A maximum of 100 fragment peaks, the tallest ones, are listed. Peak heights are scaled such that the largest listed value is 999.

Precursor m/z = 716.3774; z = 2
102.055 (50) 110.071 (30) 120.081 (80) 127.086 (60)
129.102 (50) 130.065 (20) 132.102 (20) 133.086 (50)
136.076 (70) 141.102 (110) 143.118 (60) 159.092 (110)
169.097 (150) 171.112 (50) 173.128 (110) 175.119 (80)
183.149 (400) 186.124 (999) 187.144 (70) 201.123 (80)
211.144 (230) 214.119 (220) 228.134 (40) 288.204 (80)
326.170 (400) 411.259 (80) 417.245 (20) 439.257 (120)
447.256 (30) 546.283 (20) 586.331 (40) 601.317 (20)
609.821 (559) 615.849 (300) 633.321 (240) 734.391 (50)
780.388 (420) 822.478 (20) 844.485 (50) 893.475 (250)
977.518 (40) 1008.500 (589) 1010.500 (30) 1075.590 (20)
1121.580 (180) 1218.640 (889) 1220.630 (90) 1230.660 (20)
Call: NVPLDIFSEEIR - about even; NVPIDIFSEEIR - about even
Observed mass: 1430.740 Da
What each peak is (top candidate):
102.055	immonium E
120.081	immonium F
175.119	y1
183.149	int. PL-28
186.124	a2
211.144	int. PL
214.119	b2
288.204	y2
326.170	int. PLD
417.245	y3
439.257	int. PLDI
546.283	y4
609.821	y10^2
633.321	y5
780.388	y6
893.475	y7
1008.500	y8
1121.580	y9
1218.640	y10

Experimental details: Material from Mus musculus was analysed. Conditions of this sample: material: brain. Digestion protease: trypsin. Acquired on Q Exactive.